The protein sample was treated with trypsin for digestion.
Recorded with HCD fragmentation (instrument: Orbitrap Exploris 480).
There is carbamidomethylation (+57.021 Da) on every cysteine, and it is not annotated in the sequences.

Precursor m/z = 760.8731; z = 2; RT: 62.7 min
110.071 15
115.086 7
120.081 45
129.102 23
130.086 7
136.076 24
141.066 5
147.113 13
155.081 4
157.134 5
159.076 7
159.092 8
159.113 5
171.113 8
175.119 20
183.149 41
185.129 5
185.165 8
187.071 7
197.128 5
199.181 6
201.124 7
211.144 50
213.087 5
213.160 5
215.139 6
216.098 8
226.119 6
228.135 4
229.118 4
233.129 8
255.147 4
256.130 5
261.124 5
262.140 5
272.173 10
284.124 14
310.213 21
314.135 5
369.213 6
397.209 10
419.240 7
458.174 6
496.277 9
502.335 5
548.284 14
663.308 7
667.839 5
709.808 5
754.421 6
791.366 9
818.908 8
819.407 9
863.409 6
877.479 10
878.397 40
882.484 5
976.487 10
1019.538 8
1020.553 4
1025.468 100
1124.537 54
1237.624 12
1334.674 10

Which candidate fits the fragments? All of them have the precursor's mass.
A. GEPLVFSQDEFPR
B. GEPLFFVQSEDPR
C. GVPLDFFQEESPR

Option A. Matched b and y ions: 16 for A, 9 for B and 2 for C.

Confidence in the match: firm
Matched peaks: {"imm(F)": 120.081, "a2": 159.076, "y1": 175.119, "PL-CO internal": 183.149, "LV-CO internal": 185.165, "b2": 187.071, "PL internal": 211.144, "LV internal": 213.160, "SQ internal": 216.098, "y2-NH3": 255.147, "a3": 256.130, "y2": 272.173, "b3": 284.124, "PLV internal": 310.213, "a4": 369.213, "b4": 397.209, "y3": 419.240, "b5": 496.277, "y4": 548.284, "y5": 663.308, "y11++": 667.839, "y6": 791.366, "y7": 878.397, "y8": 1025.468, "y9": 1124.537, "y10": 1237.624, "y11": 1334.674}